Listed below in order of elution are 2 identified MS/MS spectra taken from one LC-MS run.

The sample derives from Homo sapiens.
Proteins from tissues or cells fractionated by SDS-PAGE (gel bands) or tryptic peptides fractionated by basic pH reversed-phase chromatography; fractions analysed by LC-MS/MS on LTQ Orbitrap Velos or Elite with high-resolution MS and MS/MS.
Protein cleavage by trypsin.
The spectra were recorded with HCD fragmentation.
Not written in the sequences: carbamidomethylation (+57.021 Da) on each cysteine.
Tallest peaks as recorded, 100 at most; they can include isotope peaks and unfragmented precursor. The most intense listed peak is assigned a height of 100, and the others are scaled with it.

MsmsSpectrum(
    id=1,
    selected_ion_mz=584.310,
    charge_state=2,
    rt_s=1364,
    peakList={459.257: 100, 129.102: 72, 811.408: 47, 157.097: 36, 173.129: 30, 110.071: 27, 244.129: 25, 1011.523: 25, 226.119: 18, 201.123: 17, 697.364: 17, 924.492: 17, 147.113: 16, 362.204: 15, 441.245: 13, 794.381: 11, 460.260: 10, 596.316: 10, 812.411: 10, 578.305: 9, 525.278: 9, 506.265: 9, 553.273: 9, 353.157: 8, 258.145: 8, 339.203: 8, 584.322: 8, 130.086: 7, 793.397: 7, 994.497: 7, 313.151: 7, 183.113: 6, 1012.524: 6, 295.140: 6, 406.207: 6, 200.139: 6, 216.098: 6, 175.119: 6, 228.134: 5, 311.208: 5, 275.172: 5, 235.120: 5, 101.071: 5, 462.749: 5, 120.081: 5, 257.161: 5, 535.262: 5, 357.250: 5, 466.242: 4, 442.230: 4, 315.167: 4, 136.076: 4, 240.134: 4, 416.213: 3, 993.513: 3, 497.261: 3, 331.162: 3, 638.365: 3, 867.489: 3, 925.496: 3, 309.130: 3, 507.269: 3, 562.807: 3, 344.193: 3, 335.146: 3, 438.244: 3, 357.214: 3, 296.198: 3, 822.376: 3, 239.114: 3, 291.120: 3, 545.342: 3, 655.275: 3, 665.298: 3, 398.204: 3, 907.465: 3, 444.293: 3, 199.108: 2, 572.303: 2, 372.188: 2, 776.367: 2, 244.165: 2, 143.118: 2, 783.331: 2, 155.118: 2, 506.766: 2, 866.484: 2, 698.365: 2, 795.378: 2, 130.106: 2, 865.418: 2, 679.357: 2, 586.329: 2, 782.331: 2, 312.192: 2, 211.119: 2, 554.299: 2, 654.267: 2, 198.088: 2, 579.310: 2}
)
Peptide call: (carb)-LSINTHPSQK
Confidence: secure
Mods: carbamylation on the N-terminus
Matched intensity: 85%
Bonds covered: 9 of 9
Peaks accounted for:
  101.07 immonium Q
  110.07 immonium H
  129.10 a1
  130.09 y1-NH3
  130.11 a1 M+1
  147.11 y1
  157.10 b1
  173.13 internal SI-CO
  183.11 internal SI-H2O
  198.09 internal NT-H2O
  200.14 internal IN-CO
  201.12 internal SI
  211.12 internal TH-CO
  216.10 internal NT
  226.12 b2-H2O
  228.13 internal IN
  235.12 internal HP
  239.11 internal TH
  244.13 b2
  257.16 y2-H2O
  258.15 y2-NH3
  275.17 y2
  295.14 internal PSQ-H2O
  313.15 internal PSQ
  315.17 internal SIN
  335.15 internal NTH-H2O
  339.20 b3-H2O
  344.19 y3-H2O
  353.16 internal NTH
  357.21 b3
  362.20 y3
  406.21 y7++
  416.21 internal SINT
  441.25 y4-H2O
  442.23 y4-NH3
  459.26 y4
  460.26 y4 M+1
  462.75 y8++
  466.24 internal INTH
  497.26 y9-H2O++
  506.27 y9++
  506.77 y9++ M+1
  554.30 b5-H2O
  572.30 b5
  578.31 y5-H2O
  579.31 y5-H2O M+1
  596.32 y5
  679.36 y6-H2O
  697.36 y6
  698.37 y6 M+1
  793.40 y7-H2O
  794.38 y7-NH3
  795.38 y7-NH3 M+1
  811.41 y7
  812.41 y7 M+1
  907.47 y8-NH3
  924.49 y8
  925.50 y8 M+1
  993.51 y9-H2O
  994.50 y9-NH3
  1011.52 y9
  1012.52 y9 M+1

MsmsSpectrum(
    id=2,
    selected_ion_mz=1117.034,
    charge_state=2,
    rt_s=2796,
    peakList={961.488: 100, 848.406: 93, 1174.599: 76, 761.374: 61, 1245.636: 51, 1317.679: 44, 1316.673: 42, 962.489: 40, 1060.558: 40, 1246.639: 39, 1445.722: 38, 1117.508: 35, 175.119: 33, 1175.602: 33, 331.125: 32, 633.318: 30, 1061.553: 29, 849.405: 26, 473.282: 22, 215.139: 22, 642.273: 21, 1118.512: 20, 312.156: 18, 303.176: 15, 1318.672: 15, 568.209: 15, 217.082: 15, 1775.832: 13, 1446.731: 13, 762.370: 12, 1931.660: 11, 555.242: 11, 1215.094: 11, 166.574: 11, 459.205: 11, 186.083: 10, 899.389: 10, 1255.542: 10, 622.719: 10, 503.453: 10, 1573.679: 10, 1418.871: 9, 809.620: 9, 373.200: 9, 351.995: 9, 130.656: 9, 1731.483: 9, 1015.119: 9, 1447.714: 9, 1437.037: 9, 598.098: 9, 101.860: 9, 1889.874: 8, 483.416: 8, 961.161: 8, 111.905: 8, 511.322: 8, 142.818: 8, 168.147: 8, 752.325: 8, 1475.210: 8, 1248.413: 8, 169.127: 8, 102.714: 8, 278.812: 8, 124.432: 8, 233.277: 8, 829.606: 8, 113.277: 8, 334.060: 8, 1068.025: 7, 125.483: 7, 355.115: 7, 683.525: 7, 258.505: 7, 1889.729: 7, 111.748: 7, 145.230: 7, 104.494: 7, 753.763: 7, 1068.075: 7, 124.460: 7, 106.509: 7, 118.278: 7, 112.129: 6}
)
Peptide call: ELSENSQQ(deam)AANVLSGACGLQR
Confidence: secure
Mods: deamidation on Q8
Matched intensity: 65%
Bonds covered: 13 of 20
Peaks accounted for:
  175.12 y1
  215.14 a2
  217.08 internal SE
  303.18 y2
  312.16 b3-H2O
  331.13 internal SEN
  459.21 b4
  473.28 y4
  555.24 b5-H2O
  633.32 y5
  642.27 b6-H2O
  761.37 y7
  848.41 y8
  849.41 y8 M+1
  961.49 y9
  962.49 y9 M+1
  1060.56 y10
  1061.55 y10 M+1
  1174.60 y11
  1175.60 y11 M+1
  1245.64 y12
  1246.64 y12 M+1
  1255.54 b12-NH3
  1316.67 y13
  1317.68 y13 M+1
  1318.67 y13 M+2
  1445.72 y14
  1446.73 y14 M+1